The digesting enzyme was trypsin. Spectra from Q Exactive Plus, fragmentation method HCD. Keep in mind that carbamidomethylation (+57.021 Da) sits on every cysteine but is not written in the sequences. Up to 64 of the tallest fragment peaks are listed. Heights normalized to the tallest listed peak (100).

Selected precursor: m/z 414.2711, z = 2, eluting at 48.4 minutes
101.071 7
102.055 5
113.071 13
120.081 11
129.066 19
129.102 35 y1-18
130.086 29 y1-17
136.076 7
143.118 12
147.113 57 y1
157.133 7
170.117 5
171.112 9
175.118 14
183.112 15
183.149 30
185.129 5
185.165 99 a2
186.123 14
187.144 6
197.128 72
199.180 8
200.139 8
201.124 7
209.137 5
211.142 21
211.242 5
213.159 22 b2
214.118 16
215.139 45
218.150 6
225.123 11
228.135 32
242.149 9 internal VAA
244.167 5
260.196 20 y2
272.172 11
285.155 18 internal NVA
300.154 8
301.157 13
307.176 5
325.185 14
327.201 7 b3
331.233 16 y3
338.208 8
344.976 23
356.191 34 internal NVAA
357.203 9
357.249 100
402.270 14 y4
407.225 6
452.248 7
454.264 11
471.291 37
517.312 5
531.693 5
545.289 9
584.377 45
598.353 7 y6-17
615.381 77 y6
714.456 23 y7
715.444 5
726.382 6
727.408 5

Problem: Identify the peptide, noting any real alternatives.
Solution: {"LVNVAAIK": "almost certain"}

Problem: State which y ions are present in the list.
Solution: y1, y2, y3, y4, y6 and y7.

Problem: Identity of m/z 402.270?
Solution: m/z 402.270 is labelled y4, which refers to the last 4 residues (AAIK), charge 1+.

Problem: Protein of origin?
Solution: Armadillo-like helical domain-containing protein (Mp_7g11460, A0AAF6BYF2), residues 609 to 616; number of other genes with the same peptide: 1.

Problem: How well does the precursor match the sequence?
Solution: Against the calculated m/z of 414.2711, the error is 0.0 ppm.